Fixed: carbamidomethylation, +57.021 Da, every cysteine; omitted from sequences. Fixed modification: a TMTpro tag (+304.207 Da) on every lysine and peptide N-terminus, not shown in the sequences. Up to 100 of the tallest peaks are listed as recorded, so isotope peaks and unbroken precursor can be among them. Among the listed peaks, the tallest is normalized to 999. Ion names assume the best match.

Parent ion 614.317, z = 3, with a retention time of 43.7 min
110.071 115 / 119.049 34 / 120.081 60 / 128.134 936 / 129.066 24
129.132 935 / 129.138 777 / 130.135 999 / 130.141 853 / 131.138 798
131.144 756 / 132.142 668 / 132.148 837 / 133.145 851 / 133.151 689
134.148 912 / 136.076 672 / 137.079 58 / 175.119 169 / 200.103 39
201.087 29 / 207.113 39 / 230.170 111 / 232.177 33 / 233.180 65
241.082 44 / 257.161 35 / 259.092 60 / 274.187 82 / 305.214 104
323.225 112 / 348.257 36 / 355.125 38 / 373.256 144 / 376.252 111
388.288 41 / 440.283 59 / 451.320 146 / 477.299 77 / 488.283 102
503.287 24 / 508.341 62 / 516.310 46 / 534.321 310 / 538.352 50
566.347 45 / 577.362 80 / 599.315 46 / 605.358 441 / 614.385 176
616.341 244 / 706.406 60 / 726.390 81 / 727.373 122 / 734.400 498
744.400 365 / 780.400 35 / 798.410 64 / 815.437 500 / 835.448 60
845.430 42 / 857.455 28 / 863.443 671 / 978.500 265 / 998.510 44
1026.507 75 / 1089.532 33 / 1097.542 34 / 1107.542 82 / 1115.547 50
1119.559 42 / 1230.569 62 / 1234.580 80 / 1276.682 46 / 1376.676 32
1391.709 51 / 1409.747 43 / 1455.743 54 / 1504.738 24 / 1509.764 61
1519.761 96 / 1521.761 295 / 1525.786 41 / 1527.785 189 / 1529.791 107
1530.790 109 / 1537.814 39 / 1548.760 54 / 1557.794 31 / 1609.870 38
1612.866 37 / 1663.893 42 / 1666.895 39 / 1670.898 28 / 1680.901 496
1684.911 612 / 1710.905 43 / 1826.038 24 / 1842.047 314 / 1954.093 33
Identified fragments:
175.119	y1 +R
274.187	y2 +V
373.256	y3 +V
488.283	y4 +D
616.341	y5 +Q
744.400	y6 +Q
815.437	y7 +A
978.500	y8 +Y
1107.542	y9 +E
376.252	b1 +A
477.299	b2 +T
534.321	b3 +G
605.358	b4 +A
734.400	b5 +E
863.443	b6 +E
1026.507	b7 +Y
1097.542	b8 +A
257.161	y2-NH3
599.315	y5-NH3
726.390	y6-H2O
727.373	y6-NH3
798.410	y7-NH3
1089.532	y9-H2O
516.310	b3-H2O
845.430	b6-H2O
348.257	a1
577.362	a4
706.406	a5
835.448	a6
998.510	a7
129.066	internal-GA
200.103	internal-AQ
201.087	internal-AE
241.082	internal-EE-H2O
259.092	internal-EE
136.076	immonium Y
305.214	cleaved tag
128.134	reporter
129.132	reporter
129.138	reporter
130.135	reporter
130.141	reporter
131.138	reporter
131.144	reporter
132.142	reporter
132.148	reporter
133.145	reporter
133.151	reporter
134.148	reporter
137.079	immonium Y isotope
Candidates:
  ATGAEEYAQQDVVR (high)
Molecular formula: C72[13C]7H126N20[15N]2O28
Theoretical neutral mass: 1839.9287 Da
Intensity explained: 78%
Bond coverage: 13 of 13
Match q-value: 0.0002
Residues the ladder does not order: none

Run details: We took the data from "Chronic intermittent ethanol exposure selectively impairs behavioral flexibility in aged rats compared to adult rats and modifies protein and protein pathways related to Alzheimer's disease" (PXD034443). Organism of origin: Rattus norvegicus. Sample details: material: hippocampus; time: aged (70 weeks old at start); tmt mix: ethanol gavage and water gavage rats; fraction: 11. Cleavage enzyme: trypsin. Instrument: Q Exactive HF.